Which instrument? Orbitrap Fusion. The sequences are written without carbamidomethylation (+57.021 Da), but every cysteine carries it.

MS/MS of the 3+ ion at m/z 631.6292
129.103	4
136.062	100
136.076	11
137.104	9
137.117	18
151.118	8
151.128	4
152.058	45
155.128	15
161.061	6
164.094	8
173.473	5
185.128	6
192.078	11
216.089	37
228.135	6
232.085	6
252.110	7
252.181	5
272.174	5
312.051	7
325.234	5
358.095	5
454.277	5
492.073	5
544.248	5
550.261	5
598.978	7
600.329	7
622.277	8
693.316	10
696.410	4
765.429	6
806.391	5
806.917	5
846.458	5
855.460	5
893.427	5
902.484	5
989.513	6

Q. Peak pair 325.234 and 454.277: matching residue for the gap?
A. The observed gap, 129.043, agrees with the residue mass of glutamate (E), 129.043.

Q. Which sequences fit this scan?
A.
#1 HNNQQALSHS(ph)IEEGLK(+8)	fairly confident, 95%

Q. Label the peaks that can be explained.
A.
* 137.12 = y1-H2O
* 155.13 = y1
* 252.11 = b2
* 325.23 = y3
* 454.28 = y4
* 544.25 = y9^2
* 550.26 = b10-H3PO4^2
* 598.98 = parent-H3PO4^3
* 622.28 = b5
* 693.32 = b6
* 696.41 = y6
* 765.43 = y7-H3PO4
* 806.39 = b7
* 893.43 = b8
* 902.48 = y8-H3PO4
* 989.51 = y9-H3PO4

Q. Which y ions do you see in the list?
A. y1, y3, y4, y6 and y9.